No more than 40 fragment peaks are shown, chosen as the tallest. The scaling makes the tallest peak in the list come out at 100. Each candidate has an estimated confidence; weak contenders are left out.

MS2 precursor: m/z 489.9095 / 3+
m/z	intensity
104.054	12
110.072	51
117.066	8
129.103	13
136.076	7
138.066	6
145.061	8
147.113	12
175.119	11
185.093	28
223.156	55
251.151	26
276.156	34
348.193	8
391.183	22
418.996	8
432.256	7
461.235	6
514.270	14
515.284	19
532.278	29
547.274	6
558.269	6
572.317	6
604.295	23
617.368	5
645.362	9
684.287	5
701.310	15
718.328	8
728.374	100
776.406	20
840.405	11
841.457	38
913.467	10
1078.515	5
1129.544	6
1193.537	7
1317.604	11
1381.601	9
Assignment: [Carbamidomethyl]-TMLYAINGGVDEK (60%)
Neutral mass: 1466.707 Da
Fragment ions:
104.054	12	imm(M)
110.072	51	unknown
117.066	8	unknown
129.103	13	y1-H2O
136.076	7	imm(Y)
138.066	6	unknown
145.061	8	unknown
147.113	12	y1
175.119	11	unknown
185.093	28	unknown
223.156	55	unknown
251.151	26	unknown
276.156	34	y2
348.193	8	int. LYA
391.183	22	y3
418.996	8	unknown
432.256	7	unknown
461.235	6	unknown
514.270	14	unknown
515.284	19	unknown
532.278	29	unknown
547.274	6	y5
558.269	6	unknown
572.317	6	unknown
604.295	23	y6
617.368	5	unknown
645.362	9	unknown
684.287	5	unknown
701.310	15	y7-NH3
718.328	8	unknown
728.374	100	unknown
776.406	20	unknown
840.405	11	unknown
841.457	38	unknown
913.467	10	unknown
1078.515	5	unknown
1129.544	6	unknown
1193.537	7	unknown
1317.604	11	unknown
1381.601	9	unknown

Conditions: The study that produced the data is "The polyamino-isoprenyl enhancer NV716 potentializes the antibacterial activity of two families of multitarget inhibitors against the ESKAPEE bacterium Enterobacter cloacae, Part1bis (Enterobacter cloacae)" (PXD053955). The specimen is from Enterobacter cloacae. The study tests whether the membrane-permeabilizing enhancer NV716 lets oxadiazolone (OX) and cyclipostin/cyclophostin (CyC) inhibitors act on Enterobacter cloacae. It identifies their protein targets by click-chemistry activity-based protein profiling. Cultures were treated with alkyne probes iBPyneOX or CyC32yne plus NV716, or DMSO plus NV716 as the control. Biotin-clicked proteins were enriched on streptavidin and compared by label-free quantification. Experimental condition: strain: ATCC 23355; material: cell lysate; extract: streptavidin enrichment of click-labelled proteins. Peptides were generated by digestion with trypsin. Instrument used: Q Exactive Plus. Multiply charged fragments may be listed at their singly charged m/z, since the data were charge-deconvoluted.